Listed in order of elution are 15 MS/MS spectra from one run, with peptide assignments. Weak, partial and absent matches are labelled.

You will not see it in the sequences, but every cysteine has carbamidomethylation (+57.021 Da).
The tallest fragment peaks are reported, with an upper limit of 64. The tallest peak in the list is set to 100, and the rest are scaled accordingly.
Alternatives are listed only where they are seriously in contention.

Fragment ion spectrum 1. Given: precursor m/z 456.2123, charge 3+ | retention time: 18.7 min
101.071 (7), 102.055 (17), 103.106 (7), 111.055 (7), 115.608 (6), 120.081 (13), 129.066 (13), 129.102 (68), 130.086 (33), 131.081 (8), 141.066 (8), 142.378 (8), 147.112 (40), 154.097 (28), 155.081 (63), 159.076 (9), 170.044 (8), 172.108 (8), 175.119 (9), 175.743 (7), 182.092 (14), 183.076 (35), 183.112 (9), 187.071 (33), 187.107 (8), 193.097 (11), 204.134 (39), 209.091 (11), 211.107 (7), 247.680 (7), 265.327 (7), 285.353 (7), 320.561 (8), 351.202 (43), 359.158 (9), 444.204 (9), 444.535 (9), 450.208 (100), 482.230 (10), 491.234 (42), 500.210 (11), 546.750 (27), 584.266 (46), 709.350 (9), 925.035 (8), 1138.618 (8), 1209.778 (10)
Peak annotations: 147.11 = y1, 204.13 = y2, 351.20 = y3, 709.35 = y6, 491.23 = y9^2, 584.27 = y11^2, 129.10 = y1-18, 130.09 = y1-17, 187.11 = y2-17, 482.23 = y9-18^2, 546.75 = y10-18^2, 182.09 = b2-18, 183.08 = b2-17, 101.07 = a1, 172.11 = a2, 450.21 = precursor-18^3, 129.07 = AG internal, 131.08 = GT-28 internal, 141.07 = GT-18 internal, 159.08 = GT internal, 187.07 = GE internal, 359.16 = DKD internal, 102.06 = E immonium, 120.08 = F immonium
Peptide matches:
#1 QAGEGTNDKDFGK (high, 99%)

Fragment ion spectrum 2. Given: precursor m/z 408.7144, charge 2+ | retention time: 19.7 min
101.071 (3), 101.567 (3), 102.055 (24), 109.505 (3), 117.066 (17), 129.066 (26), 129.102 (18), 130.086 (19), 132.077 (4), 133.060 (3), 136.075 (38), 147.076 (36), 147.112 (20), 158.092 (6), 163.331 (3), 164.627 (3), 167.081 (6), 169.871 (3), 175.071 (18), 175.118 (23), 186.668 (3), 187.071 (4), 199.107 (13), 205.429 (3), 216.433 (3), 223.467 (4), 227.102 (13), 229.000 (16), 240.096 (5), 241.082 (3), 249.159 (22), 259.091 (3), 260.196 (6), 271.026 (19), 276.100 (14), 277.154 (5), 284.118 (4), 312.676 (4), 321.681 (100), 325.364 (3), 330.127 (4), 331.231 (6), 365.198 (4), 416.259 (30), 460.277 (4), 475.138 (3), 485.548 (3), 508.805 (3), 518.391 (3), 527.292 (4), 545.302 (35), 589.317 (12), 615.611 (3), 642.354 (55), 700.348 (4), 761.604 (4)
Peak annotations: 175.12 = y1, 416.26 = y3, 545.30 = y4, 642.35 = y5, 321.68 = y5^2, 365.20 = y6^2, 175.07 = b2, 158.09 = y1-17, 527.29 = y4-18, 312.68 = y5-18^2, 147.08 = a2, 199.11 = PE-28 internal, 227.10 = PE internal, 101.07 = Q immonium, 102.06 = E immonium
Peptide matches:
#1 SSPEQIR (fairly high, 85%)

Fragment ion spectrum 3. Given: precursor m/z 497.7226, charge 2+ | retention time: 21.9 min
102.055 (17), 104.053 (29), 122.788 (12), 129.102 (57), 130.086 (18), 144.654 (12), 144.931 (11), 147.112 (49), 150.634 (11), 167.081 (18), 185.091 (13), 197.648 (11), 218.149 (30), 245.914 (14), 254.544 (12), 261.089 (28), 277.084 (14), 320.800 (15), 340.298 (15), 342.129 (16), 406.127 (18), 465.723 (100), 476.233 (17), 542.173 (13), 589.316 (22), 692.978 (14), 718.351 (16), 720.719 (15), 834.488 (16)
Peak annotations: 147.11 = y1, 218.15 = y2, 476.23 = y4, 589.32 = y5, 277.08 = b2, 406.13 = b3, 129.10 = y1-18, 130.09 = y1-17, 342.13 = b3-64, 465.72 = precursor-64^2, 102.06 = E immonium, 104.05 = M immonium
Peptide matches:
#1 M(ox)EEIEEAK (fairly high, 90%)

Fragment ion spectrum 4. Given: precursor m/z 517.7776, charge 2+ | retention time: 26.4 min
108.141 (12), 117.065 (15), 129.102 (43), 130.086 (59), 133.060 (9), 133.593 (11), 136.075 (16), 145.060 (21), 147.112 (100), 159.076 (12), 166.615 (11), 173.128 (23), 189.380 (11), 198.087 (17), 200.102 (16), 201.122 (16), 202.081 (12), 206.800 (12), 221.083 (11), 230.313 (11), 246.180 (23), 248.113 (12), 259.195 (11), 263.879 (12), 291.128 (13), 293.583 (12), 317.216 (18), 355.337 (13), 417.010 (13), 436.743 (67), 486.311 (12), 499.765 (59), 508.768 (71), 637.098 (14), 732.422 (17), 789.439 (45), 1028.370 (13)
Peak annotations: 147.11 = y1, 246.18 = y2, 317.22 = y3, 732.42 = y7, 789.44 = y8, 145.06 = b2, 129.10 = y1-18, 130.09 = y1-17, 436.74 = y9-18^2, 117.07 = a2, 508.77 = precursor-18^2, 159.08 = GT internal, 173.13 = SI-28 internal, 201.12 = SI internal, 202.08 = NS internal
Peptide matches:
#1 SGTGTNSIAVK (fairly high, 95%)

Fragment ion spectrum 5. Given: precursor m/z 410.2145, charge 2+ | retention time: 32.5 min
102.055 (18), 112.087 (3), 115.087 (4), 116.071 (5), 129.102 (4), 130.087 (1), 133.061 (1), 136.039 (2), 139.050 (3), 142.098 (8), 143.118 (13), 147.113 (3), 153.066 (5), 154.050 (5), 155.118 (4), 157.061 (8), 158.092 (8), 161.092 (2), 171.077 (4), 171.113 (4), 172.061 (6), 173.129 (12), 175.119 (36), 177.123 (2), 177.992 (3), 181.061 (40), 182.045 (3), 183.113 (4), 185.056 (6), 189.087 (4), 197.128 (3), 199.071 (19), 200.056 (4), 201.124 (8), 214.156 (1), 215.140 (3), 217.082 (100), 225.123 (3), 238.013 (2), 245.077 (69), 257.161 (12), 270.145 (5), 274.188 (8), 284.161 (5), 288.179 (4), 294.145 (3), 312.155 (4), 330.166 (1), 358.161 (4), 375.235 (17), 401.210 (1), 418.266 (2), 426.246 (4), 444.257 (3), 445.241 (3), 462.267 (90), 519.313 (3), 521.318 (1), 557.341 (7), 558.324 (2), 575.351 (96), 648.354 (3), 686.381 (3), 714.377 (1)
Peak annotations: 175.12 = y1, 274.19 = y2, 375.24 = y3, 462.27 = y4, 575.35 = y5, 288.18 = y5^2, 245.08 = b2, 358.16 = b3, 158.09 = y1-17, 257.16 = y2-17, 444.26 = y4-18, 445.24 = y4-17, 557.34 = y5-18, 558.32 = y5-17, 686.38 = y6-18, 217.08 = a2, 330.17 = a3, 401.21 = precursor-18^2, 161.09 = ST-28 internal, 171.08 = ST-18 internal, 173.13 = LS-28 internal, 183.11 = LS-18 internal, 189.09 = ST internal, 201.12 = LS internal, 102.06 = E immonium, 112.09 = R-17 immonium
Peptide matches:
#1 DELSTVR (fairly high, 90%)

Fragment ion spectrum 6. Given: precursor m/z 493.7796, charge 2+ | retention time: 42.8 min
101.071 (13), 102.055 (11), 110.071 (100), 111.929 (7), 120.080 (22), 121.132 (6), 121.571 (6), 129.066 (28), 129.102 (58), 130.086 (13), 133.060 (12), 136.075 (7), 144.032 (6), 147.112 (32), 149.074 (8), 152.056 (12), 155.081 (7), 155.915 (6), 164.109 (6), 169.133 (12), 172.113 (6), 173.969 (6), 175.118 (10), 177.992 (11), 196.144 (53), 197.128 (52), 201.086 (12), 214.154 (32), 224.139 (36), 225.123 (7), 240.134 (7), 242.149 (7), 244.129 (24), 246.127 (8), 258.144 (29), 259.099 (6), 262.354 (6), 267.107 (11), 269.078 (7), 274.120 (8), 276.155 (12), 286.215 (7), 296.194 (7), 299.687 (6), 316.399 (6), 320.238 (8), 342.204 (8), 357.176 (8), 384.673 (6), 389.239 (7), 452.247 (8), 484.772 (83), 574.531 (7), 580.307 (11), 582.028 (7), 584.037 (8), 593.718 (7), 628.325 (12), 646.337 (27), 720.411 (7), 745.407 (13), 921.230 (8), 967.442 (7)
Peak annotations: 147.11 = y1, 276.16 = y2, 389.24 = y3, 646.34 = y5, 745.41 = y6, 242.15 = b2, 129.10 = y1-18, 130.09 = y1-17, 258.14 = y2-18, 628.33 = y5-18, 224.14 = b2-18, 225.12 = b2-17, 452.25 = b4-18, 580.31 = b5-18, 101.07 = a1, 214.15 = a2, 484.77 = precursor-18^2, 342.20 = LVE internal, 357.18 = VEQ internal, 102.06 = E immonium
Peptide matches:
#1 QLVEQIEK (fairly high, 85%)

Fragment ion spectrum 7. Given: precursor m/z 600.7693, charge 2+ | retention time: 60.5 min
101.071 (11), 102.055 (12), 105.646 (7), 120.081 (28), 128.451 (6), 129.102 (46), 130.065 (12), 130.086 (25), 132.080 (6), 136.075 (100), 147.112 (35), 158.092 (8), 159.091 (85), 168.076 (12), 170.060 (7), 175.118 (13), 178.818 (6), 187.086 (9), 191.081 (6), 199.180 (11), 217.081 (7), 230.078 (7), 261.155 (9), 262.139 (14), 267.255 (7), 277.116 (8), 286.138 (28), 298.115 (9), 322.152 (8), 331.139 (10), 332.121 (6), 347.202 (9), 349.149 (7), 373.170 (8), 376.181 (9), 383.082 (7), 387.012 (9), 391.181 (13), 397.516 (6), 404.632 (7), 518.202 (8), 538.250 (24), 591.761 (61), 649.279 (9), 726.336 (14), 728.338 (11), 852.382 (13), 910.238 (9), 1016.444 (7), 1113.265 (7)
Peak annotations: 147.11 = y1, 262.14 = y2, 391.18 = y3, 538.25 = y4, 852.38 = y6, 349.15 = b3, 129.10 = y1-18, 130.09 = y1-17, 373.17 = y3-18, 649.28 = y5-17, 168.08 = b2-18, 331.14 = b3-18, 332.12 = b3-17, 518.20 = b4-17, 101.07 = a1, 158.09 = a2, 591.76 = precursor-18^2, 277.12 = FE internal, 102.06 = E immonium, 120.08 = F immonium, 136.08 = Y immonium, 159.09 = W immonium
Peptide matches:
#1 QGYWQFEDK (fairly high, 90%)

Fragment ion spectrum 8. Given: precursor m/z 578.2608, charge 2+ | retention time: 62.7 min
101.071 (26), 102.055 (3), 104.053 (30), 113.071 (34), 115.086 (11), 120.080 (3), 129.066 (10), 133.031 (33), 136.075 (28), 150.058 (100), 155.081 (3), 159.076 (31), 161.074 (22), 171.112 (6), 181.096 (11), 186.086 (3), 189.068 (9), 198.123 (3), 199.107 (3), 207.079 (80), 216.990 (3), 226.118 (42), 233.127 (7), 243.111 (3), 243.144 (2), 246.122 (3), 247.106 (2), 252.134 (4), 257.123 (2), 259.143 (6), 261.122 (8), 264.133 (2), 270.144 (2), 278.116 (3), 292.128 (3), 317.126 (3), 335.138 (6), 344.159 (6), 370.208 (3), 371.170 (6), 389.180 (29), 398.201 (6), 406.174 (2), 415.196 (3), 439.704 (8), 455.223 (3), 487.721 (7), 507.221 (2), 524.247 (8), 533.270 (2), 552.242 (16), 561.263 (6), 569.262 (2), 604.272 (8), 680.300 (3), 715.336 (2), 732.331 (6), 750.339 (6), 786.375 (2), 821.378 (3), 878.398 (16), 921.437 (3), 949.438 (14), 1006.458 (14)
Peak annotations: -
Peptide matches: not identified

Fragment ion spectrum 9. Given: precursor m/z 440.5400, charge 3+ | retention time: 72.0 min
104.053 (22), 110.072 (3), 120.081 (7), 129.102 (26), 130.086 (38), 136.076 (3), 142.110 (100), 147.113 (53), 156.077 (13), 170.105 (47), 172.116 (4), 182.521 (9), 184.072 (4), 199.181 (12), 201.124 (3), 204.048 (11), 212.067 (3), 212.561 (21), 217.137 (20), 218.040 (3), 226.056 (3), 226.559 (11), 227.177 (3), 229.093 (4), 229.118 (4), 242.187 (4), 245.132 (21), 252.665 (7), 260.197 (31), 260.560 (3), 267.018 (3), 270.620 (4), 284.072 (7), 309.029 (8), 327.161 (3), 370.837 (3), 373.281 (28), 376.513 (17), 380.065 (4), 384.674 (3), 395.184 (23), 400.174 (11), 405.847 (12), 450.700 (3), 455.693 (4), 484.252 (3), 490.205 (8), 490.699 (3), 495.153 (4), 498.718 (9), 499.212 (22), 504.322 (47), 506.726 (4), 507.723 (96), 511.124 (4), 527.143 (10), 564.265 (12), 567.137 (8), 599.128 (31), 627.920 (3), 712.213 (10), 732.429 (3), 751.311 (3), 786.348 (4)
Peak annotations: -
Peptide matches: no peptide assigned

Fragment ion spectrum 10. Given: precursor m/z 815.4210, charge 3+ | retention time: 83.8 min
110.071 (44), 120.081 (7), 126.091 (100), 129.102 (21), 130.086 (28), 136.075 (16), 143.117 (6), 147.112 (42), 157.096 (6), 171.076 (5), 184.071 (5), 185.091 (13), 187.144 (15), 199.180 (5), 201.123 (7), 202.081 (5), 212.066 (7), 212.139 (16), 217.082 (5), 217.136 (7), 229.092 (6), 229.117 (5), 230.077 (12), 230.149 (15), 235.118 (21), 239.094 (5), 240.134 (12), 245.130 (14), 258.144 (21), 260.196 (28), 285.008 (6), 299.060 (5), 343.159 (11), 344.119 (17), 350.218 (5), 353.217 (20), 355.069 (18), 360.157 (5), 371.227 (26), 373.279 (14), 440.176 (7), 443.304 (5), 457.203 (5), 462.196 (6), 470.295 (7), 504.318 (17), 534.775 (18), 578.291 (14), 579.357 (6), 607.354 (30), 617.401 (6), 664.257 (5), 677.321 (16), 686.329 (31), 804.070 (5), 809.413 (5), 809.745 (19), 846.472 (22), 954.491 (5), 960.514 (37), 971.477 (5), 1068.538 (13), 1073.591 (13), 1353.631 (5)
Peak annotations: -
Peptide matches: unidentified

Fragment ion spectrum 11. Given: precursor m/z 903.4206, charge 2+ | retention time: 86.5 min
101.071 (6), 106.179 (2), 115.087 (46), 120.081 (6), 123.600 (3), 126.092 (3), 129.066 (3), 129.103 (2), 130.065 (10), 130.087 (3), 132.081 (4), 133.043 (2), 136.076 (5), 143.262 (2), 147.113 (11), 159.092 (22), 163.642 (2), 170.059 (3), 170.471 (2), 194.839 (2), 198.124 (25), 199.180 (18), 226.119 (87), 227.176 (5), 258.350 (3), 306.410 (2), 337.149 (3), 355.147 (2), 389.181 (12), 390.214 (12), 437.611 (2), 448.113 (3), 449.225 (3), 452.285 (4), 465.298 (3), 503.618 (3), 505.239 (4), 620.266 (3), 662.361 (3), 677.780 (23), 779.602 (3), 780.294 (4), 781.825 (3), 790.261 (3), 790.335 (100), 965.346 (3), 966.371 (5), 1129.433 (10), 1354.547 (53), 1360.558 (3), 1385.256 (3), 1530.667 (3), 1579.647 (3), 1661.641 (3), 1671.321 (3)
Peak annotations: -
Peptide matches: no reliable match

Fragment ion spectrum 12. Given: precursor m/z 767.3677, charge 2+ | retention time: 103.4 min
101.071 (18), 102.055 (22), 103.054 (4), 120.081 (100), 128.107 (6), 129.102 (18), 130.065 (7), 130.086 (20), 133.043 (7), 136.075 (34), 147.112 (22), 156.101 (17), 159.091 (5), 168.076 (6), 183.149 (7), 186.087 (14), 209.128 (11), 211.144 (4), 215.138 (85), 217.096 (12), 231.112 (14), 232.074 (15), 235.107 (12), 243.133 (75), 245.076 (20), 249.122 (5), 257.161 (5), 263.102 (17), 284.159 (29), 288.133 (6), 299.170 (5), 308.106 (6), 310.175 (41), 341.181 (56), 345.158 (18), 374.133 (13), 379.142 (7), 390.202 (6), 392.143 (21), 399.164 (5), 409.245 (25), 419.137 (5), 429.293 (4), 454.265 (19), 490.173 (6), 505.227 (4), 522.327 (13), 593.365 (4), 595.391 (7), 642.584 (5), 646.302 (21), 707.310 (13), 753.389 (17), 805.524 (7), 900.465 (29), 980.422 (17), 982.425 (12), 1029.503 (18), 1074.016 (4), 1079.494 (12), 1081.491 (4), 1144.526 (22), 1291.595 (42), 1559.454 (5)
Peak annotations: -
Peptide matches: no reliable match

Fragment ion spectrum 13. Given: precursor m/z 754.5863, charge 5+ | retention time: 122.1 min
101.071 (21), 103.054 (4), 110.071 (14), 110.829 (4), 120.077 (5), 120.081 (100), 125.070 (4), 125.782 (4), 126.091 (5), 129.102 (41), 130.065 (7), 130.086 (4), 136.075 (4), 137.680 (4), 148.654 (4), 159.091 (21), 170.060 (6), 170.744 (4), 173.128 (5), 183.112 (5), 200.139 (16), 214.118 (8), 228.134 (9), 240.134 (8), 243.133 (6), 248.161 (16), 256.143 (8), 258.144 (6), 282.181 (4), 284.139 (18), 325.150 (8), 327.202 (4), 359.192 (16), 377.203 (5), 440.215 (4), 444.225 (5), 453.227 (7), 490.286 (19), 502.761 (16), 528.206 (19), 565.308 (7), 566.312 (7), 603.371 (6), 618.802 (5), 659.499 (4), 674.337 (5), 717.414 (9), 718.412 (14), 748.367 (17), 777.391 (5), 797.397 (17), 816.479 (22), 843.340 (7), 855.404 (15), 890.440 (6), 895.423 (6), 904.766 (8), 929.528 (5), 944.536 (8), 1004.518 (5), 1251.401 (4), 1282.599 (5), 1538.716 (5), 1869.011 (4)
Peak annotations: -
Peptide matches: none found

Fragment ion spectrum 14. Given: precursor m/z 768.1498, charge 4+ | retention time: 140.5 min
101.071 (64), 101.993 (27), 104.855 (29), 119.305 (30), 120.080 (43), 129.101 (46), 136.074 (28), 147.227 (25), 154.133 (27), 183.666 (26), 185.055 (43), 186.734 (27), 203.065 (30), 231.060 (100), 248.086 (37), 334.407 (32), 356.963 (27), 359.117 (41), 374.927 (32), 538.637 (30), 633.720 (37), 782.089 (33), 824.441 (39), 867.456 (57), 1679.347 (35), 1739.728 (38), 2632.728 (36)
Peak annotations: -
Peptide matches: no peptide assigned

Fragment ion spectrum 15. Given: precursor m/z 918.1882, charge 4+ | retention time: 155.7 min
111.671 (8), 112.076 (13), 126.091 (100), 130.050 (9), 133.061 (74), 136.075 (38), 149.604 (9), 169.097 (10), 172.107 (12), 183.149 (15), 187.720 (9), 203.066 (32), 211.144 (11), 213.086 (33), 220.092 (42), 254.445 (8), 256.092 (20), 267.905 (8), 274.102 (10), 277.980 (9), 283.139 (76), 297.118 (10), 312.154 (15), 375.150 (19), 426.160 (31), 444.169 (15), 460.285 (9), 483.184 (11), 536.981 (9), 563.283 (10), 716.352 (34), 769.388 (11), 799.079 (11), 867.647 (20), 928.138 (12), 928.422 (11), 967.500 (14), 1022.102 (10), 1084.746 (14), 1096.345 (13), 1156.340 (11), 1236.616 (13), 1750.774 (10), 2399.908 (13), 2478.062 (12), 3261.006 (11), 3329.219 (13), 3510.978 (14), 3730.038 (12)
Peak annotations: -
Peptide matches: unidentified

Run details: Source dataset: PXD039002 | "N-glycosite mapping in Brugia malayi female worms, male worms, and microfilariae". The biological source of the sample is Brugia malayi. Sample details: material: whole worms; time: adult female; treatment: PNGase F deglycosylation in 18O water; extract: total tryptic peptides (no enrichment). The proteins underwent trypsin digestion. Acquisition: HCD on Q Exactive.